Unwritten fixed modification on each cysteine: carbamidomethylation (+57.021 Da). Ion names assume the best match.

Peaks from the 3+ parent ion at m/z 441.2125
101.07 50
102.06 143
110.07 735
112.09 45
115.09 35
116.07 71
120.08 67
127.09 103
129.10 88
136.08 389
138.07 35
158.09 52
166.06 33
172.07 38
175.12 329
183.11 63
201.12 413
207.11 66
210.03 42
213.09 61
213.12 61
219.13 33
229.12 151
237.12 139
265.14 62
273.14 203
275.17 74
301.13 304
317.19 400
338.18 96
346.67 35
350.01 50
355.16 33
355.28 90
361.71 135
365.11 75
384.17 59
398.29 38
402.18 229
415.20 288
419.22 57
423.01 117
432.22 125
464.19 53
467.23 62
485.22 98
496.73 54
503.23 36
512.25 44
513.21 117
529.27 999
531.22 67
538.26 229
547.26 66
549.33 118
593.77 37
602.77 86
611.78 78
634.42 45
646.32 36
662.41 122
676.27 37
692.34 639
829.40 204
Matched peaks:
175.12,y1
317.19,y3
432.22,y4
529.27,y5
265.14,y5^2
692.34,y6
346.67,y6^2
829.40,y7
415.20,y7^2
496.73,y8^2
547.26,y9^2
611.78,y10^2
229.12,b2
158.09,y1-NH3
512.25,y5-NH3
602.77,y10-H2O^2
201.12,a2
213.09,PD internal
273.14,YH-CO internal
301.13,YH internal
355.16,PDAA internal
384.17,TYH-H2O internal
402.18,TYH internal
464.19,YHY internal
513.21,HYPD internal
531.22,ETYH internal
102.06,immonium E
110.07,immonium H
112.09,immonium R-NH3
136.08,immonium Y
Possible sequences:
  VETYHYPDAAR: 0.99
Molecular formula: C59H84N16O19 | Precursor mass error: +4.4 ppm | Protein: Putative Carboxymethylenebutenolidase (NITINOP_2104, A0A0S4KXC4) | Protein positions: 221-231

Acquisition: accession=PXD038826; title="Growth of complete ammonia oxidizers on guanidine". Sampled organism(s): Candidatus Nitrospira inopinata. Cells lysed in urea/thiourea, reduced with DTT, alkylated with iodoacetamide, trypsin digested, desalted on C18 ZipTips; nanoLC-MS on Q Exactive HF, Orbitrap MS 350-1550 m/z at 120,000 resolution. Cleavage enzyme: trypsin. Acquisition: HCD on Q Exactive HF.